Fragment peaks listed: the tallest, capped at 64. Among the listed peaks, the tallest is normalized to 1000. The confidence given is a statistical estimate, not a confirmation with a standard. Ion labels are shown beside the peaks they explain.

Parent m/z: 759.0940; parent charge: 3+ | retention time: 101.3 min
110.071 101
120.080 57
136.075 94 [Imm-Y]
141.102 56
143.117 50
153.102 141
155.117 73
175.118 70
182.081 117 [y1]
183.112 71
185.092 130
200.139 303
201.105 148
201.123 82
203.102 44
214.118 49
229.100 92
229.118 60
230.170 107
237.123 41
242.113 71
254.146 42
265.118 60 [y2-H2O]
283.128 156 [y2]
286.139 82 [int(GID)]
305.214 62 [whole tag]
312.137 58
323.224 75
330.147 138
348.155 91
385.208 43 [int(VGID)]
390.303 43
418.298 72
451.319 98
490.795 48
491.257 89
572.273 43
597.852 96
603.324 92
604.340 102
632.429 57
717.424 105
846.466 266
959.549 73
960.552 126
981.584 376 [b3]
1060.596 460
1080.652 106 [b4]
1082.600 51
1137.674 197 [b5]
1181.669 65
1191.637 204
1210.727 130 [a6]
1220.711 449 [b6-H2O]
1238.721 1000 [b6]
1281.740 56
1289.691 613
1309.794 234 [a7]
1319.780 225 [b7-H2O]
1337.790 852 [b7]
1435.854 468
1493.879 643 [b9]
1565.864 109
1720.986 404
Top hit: (tmtpro)-K(tmtpro)EDVGTVVGIDLGTTY (0.98)
Modified residues: a TMTpro tag on the N-terminus and a TMTpro tag on K1 | Matched intensity: 45% | Cleavages seen: 8 of 15 | From protein: Endoplasmic reticulum chaperone BiP (Hspa5, P20029) | Measured neutral mass: 2274.260 Da | Termini: one end was not made by the enzyme | Order not shown by the fragments: K1-D3, V8-G9, I10-T14

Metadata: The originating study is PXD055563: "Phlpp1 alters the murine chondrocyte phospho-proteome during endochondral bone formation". Origin (species): Mus musculus. Digestion protease: trypsin. Analysis was carried out on Orbitrap Fusion Lumos.